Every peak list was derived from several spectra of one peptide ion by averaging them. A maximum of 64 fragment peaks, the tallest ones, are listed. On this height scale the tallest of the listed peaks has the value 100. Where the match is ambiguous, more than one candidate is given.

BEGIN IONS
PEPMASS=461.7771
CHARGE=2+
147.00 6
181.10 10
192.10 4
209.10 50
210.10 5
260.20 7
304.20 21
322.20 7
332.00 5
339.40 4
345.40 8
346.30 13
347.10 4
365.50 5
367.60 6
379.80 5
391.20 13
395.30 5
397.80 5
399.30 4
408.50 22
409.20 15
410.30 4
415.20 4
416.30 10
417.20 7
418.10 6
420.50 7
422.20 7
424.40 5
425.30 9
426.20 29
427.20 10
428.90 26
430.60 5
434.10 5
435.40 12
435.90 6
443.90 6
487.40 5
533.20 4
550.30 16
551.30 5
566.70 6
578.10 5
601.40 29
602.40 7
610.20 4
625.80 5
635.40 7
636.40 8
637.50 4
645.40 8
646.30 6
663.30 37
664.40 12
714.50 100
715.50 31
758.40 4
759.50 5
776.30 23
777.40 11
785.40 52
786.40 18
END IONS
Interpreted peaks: {"147.00": "y1 +K", "260.20": "y2 +L", "487.40": "y5 +GGI", "601.40": "y6 +N", "714.50": "y7 +I", "785.40": "y8 +A", "209.10": "b2 +HA", "322.20": "b3 +I", "550.30": "b6 +NGG", "663.30": "b7 +I", "776.30": "b8 +L", "304.20": "b3-H2O", "533.20": "b6-NH3", "645.40": "b7-H2O", "758.40": "b8-H2O", "759.50": "b8-NH3", "181.10": "a2", "551.30": "b6 13C", "602.40": "y6 13C", "664.40": "b7 13C", "715.50": "y7 13C", "777.40": "b8 13C", "786.40": "y8 13C"}
Assignment: HAINGGILK
Estimated confidence: 99%
Lower-ranked matches: none close
Molecular formula: C41H71N13O11
Explained intensity: 59%
Cleavages seen: 7 of 8
Protein match: Glutamate synthase [NADH] (glt1, Q9C102)
Protein's organism: Schizosaccharomyces pombe

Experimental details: The sample was taken from Schizosaccharomyces pombe. These are CID spectra. Expect fragment mass errors of up to 0.5 m/z.